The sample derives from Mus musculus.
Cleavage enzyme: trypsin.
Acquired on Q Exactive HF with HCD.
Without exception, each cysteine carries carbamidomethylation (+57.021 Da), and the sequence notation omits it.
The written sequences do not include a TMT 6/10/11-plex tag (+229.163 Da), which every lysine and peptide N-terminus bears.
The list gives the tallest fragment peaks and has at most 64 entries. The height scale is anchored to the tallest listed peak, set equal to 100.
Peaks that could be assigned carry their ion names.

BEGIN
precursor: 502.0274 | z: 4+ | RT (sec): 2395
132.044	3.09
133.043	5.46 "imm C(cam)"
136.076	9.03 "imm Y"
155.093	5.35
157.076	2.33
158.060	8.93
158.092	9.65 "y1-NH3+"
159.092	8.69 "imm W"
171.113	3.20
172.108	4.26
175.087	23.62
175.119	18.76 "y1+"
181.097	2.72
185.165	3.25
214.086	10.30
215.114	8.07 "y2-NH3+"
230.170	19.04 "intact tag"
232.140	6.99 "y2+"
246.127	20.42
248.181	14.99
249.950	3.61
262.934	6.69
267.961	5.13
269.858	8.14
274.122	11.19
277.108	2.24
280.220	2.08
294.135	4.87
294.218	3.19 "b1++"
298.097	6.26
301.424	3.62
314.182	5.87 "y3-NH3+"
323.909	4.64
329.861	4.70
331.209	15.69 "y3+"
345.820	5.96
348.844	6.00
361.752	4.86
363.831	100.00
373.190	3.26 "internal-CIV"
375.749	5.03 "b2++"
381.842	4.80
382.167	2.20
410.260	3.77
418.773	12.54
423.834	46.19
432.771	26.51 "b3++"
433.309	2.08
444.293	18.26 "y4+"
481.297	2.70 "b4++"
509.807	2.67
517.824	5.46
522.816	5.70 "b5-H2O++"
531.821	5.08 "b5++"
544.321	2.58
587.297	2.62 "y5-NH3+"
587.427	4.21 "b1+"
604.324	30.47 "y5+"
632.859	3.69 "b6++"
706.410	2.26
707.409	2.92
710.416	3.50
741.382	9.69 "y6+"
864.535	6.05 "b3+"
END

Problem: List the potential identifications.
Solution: KYNPTW[Oxidation]HCIVGR
Confidence: 85%

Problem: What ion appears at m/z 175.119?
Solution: The ion observed at m/z 175.119 is y1+. It represents the last residue (R), charge 1+.

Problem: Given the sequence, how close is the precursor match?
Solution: We calculate m/z 502.0265, so the error is +1.8 ppm.

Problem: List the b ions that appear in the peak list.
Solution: b1, b2, b3, b4, b5 and b6.